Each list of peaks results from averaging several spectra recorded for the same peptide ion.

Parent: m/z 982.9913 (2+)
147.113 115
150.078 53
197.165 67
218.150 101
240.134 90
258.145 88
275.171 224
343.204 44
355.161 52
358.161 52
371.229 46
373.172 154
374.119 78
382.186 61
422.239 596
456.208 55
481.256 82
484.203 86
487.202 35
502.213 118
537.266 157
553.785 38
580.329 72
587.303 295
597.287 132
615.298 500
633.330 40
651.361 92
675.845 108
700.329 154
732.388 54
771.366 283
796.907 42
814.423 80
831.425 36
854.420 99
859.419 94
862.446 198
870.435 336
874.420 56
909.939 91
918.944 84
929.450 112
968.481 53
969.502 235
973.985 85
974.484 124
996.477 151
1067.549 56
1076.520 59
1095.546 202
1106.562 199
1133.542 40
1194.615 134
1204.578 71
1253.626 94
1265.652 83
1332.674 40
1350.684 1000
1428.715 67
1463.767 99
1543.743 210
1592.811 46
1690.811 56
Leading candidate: KEDELPFHVVAYDFGAK - 99%
Molecular formula: C92H133N21O27
Monoisotopic mass: 1963.9680 Da
Intensity explained: 90%
Bonds covered: 16 of 16
Protein's organism: Escherichia coli
Residues the ladder does not order: none
Fragment matches: 1350.684 y12+, 422.239 y4+, 615.298 b5+, 870.435 y8+, 587.303 a5+, 771.366 y7+, 969.502 y9+, 275.171 y3+, 1543.743 b13+, 1095.546 b9+, 1106.562 y10+, 537.266 y5+, 373.172 b3+, 700.329 y6+, 996.477 b8+, 1194.615 b10+, 597.287 b5-H2O+, 974.484 prec-NH3++, 502.213 b4+, 147.113 y1+, 675.845 y12++, 218.150 y2+, 854.420 y15++, 1463.767 y13+, 1253.626 y11+, 859.419 b7+, 651.361 int. PFHVVA, 909.939 b16++, 240.134 b2-H2O+, 258.145 b2+, 484.203 b4-H2O+, 973.985 prec-H2O++, 918.944 y16++, 1265.652 b11+, 481.256 int. PFHV, 374.119 int. EDE, 580.329 int. PFHVV, 1428.715 b12+, 382.186 int. PFH, 874.420 b15++, 1067.549 a9+, 1690.811 b14+, 732.388 y13++, 968.481 a8+, 358.161 int. DEL, 355.161 b3-H2O+, 1592.811 y14+, 796.907 y14++, 1332.674 y12-H2O+, 633.330 b11++, 553.785 y10++, 831.425 a7+, 487.202 int. EDEL

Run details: Species of origin: Escherichia coli. How were the ions fragmented? By HCD.